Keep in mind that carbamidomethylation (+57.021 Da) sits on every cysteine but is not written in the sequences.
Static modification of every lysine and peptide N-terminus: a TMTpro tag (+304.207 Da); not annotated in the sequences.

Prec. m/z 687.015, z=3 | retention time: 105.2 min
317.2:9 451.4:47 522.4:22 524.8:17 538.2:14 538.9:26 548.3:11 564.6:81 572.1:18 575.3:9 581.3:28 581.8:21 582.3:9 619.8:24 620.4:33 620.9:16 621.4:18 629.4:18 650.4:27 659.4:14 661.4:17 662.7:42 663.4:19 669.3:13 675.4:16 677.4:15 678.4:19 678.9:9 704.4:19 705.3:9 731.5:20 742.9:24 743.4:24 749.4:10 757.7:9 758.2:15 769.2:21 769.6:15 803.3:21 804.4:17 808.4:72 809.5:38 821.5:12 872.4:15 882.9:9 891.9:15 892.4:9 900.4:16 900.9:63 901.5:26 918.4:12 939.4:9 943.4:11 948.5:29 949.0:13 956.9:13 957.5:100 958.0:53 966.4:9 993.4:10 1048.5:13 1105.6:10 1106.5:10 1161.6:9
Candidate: IGWFPSTYVEEEGIQ
Confidence: 0.90
Modifications: only the fixed ones; Elemental formula: C90[13C]7H140N18[15N]2O29; Calculated monoisotopic mass: 2058.0271 Da; Matched intensity: 29%; Bonds covered: 9 of 14; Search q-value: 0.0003; Species: Homo sapiens; Measured neutral mass: 2058.023 Da
Peak annotations:
- y3+ +GIQ, 317.2
- y5+ +EE, 575.3
- y6+ +E, 704.4
- y7+ +V, 803.3
- y8+ +Y, 966.4
- b3+ +IGW, 661.4
- b4+ +F, 808.4
- b9++, 678.4
- b10++ +E, 742.9
- b13++ +EEG, 900.9
- b14++ +I, 957.5
- y6+ isotope, 705.3
- b4+ isotope, 809.5

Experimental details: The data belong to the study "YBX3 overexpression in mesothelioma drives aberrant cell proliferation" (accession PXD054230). The biological material was derived from Homo sapiens. The study examines changes in RNA-binding proteins in malignant pleural mesothelioma using orthogonal organic phase separation (OOPS). Interfaces (RNA-bound proteins) and inputs (total proteome) of three patient-derived mesothelioma cell lines and healthy primary control cells grown under standard conditions were TMT-multiplexed and analysed, with each deposited result covering all cell lines. OOPS (AGPC phase partition) interfaces and inputs solubilised in RapiGest, reduced, alkylated, trypsin digested, TMTpro labelled, high-pH reverse-phase fractionated; nano-LC C18 on Orbitrap Eclipse, DDA with TMT MS2/MS3. Sample conditions: material: cultured cells; mixed conditions: mesothelioma patient-derived cell lines 7T, 8T, 13T and healthy primary control cells. Protein cleavage by trypsin. The spectra were recorded with CID fragmentation. The fragment scans are low resolution (about ±0.5 m/z).